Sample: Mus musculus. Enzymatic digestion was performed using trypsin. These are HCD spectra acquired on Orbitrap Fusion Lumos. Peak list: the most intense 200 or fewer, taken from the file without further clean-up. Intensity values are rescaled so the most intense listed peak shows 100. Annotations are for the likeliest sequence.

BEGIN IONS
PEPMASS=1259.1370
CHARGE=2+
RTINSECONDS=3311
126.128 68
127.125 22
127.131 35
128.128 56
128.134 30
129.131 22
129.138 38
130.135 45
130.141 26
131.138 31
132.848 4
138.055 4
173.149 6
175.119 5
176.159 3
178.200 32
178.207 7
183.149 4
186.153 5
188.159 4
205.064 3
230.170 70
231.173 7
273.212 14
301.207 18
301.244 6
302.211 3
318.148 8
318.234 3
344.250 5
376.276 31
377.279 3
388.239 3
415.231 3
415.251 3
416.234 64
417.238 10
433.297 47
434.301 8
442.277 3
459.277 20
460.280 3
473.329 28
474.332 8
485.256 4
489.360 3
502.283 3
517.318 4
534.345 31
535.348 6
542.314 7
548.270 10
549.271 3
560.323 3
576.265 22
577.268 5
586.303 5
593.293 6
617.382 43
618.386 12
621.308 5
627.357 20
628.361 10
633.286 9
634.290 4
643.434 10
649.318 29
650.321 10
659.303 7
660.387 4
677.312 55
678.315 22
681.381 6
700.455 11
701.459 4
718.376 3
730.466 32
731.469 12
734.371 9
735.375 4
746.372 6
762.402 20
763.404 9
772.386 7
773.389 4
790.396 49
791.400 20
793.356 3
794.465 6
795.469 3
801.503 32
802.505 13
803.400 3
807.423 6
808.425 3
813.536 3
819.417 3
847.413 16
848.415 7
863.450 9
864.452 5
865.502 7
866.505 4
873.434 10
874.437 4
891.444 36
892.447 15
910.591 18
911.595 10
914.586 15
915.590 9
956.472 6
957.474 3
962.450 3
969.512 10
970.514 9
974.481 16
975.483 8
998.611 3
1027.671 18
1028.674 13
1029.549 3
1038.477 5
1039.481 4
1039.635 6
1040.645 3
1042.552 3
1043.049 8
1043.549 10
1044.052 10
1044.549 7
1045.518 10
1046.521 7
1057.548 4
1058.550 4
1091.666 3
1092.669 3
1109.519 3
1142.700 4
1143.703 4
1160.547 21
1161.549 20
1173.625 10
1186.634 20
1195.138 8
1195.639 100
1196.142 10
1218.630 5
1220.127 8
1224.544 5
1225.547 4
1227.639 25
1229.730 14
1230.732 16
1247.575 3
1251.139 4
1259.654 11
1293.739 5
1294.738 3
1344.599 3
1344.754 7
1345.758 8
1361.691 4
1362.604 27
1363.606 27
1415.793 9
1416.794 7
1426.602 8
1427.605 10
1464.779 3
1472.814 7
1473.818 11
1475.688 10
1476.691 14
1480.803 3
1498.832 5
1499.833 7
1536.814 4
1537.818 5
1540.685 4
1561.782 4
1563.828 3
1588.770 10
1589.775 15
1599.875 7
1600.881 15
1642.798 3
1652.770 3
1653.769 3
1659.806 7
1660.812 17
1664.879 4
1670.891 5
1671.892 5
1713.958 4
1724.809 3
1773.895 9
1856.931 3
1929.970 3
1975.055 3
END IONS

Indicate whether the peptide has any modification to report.
Yes, it has a TMT 6/10/11-plex tag on the N-terminus, carbamidomethylation on C3, oxidation on M7, oxidation on M16 and a TMT 6/10/11-plex tag on K19.

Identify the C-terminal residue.
Lysine (K)

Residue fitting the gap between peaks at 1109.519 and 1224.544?
The residue mass of aspartate (D) is 115.027, which matches the gap of 115.025.

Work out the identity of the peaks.
m/z 376.276: y1
m/z 433.297: y2
m/z 534.345: y3
m/z 681.381: y4
m/z 794.465: y5
m/z 865.502: y6
m/z 1091.666: y8
m/z 1293.739: y10
m/z 301.207: b1
m/z 416.234: b2
m/z 576.265: b3
m/z 677.312: b4
m/z 790.396: b5
m/z 891.444: b6
m/z 1038.477: b7
m/z 1109.519: b8
m/z 1224.544: b9
m/z 1426.602: b11
m/z 1652.770: b13
m/z 517.318: y3-NH3
m/z 617.382: y4-CH4SO
m/z 730.466: y5-CH4SO
m/z 801.503: y6-CH4SO
m/z 914.586: y7-CH4SO
m/z 1027.671: y8-CH4SO
m/z 1142.700: y9-CH4SO
m/z 1229.730: y10-CH4SO
m/z 1344.754: y11-CH4SO
m/z 1415.793: y12-CH4SO
m/z 659.303: b4-H2O
m/z 772.386: b5-H2O
m/z 873.434: b6-H2O
m/z 974.481: b7-CH4SO
m/z 1045.518: b8-CH4SO
m/z 1160.547: b9-CH4SO
m/z 1247.575: b10-CH4SO
m/z 1362.604: b11-CH4SO
m/z 1475.688: b12-CH4SO
m/z 1588.770: b13-CH4SO
m/z 1659.806: b14-CH4SO
m/z 273.212: a1
m/z 388.239: a2
m/z 548.270: a3
m/z 649.318: a4
m/z 762.402: a5
m/z 863.450: a6
m/z 230.170: cleaved tag
m/z 126.128: tag reporter
m/z 127.125: tag reporter
m/z 127.131: tag reporter
m/z 128.128: tag reporter
m/z 128.134: tag reporter
m/z 129.131: tag reporter
m/z 129.138: tag reporter
m/z 130.135: tag reporter
m/z 130.141: tag reporter
m/z 131.138: tag reporter
m/z 231.173: cleaved tag iso1
m/z 302.211: b1 iso1
m/z 377.279: y1 iso1
m/z 417.238: b2 iso1
m/z 434.301: y2 iso1
m/z 535.348: y3 iso1
m/z 549.271: a3 iso1
m/z 577.268: b3 iso1
m/z 618.386: y4-CH4SO iso1
m/z 650.321: a4 iso1
m/z 678.315: b4 iso1
m/z 731.469: y5-CH4SO iso1
m/z 763.404: a5 iso1
m/z 773.389: b5-H2O iso1
m/z 791.400: b5 iso1
m/z 795.469: y5 iso1
m/z 802.505: y6-CH4SO iso1
m/z 864.452: a6 iso1
m/z 866.505: y6 iso1
m/z 874.437: b6-H2O iso1
m/z 892.447: b6 iso1
m/z 915.590: y7-CH4SO iso1
m/z 975.483: b7-CH4SO iso1
m/z 1028.674: y8-CH4SO iso1
m/z 1039.481: b7 iso1
m/z 1046.521: b8-CH4SO iso1
m/z 1092.669: y8 iso1
m/z 1143.703: y9-CH4SO iso1
m/z 1161.549: b9-CH4SO iso1
m/z 1225.547: b9 iso1
m/z 1230.732: y10-CH4SO iso1
m/z 1294.738: y10 iso1
m/z 1345.758: y11-CH4SO iso1
m/z 1363.606: b11-CH4SO iso1
m/z 1416.794: y12-CH4SO iso1
m/z 1427.605: b11 iso1
m/z 1476.691: b12-CH4SO iso1
m/z 1589.775: b13-CH4SO iso1
m/z 1653.769: b13 iso1

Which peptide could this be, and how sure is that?
[+229.1629]-ADC[+57.0215]TITM[+15.9949]ADSDLLALM[+15.9949]TGK[+229.1629] (0.99)

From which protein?
Sterol carrier protein 2 (Scp2, P32020), residues 493 to 511.

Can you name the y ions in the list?
y1, y2, y3, y4, y5, y6, y8 and y10.